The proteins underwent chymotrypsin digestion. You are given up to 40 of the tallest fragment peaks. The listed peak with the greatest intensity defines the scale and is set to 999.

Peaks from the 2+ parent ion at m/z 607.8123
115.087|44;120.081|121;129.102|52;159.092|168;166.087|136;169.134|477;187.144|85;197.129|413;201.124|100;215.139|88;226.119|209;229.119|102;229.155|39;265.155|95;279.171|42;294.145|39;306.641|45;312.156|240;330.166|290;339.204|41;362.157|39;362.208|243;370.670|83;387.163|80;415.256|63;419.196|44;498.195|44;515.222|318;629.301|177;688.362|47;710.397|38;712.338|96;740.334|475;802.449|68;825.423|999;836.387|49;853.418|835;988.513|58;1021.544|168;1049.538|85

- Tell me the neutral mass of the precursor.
  With 1.00728 as the proton mass, (m/z − 1.00728) × 2 = 1213.610 Da.

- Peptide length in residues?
  Peptide length = 10 residues.

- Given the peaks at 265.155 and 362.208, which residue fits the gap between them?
  With a residue mass of 97.053, proline (P) matches the gap of 97.053.

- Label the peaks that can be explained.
  y(1) at 166.09; y(2) at 265.16; y(3) at 362.21; b(3) at 387.16; b(4) at 515.22; b(5)^2 at 306.64; b(6) at 740.33; b(6)^2 at 370.67; b(7) at 853.42; b(9) at 1049.54; b(4)-17 at 498.20; b(6)-17^2 at 362.16; b(7)-17 at 836.39; a(6) at 712.34; a(7) at 825.42; a(9) at 1021.54; int(PQL) at 339.20; imm F at 120.08

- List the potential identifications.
  DRDQPQLPVF
Probability correct: 0.99

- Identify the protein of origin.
  Small ribosomal subunit protein mS39 (let-630, Q9N584), residues 100 to 109.

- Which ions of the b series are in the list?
  b3, b4, b5, b6, b7 and b9.

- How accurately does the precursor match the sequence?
  Against the calculated m/z of 607.8118, the error is +0.7 ppm.

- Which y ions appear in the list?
  y1, y2 and y3.